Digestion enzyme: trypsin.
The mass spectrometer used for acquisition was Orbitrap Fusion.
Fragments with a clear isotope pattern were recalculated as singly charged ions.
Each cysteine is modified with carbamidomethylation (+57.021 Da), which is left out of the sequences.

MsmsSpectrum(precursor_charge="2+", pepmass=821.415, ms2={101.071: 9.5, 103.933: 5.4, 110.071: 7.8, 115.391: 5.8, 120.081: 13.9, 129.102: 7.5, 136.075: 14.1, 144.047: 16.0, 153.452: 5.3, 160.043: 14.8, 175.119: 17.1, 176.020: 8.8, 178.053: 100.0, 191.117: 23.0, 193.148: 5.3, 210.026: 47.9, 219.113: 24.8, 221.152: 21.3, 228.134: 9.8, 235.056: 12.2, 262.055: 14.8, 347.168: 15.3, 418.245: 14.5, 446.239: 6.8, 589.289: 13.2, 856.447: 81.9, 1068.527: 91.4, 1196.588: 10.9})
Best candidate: AFAGVQPDPAVVEADR - 0.90
Calculated monoisotopic mass: 1640.8158 Da | Order not fixed by the main ion series: A1-F2, A3-G4, P7-D8, P9-V11, V12-D15
Explained peaks: {"175.119": "y1", "589.289": "y5", "856.447": "y8", "1068.527": "y10", "1196.588": "y11", "219.113": "b2", "347.168": "b4", "446.239": "b5", "191.117": "a2", "418.245": "a5", "228.134": "VQ internal", "101.071": "imm(Q)", "120.081": "imm(F)"}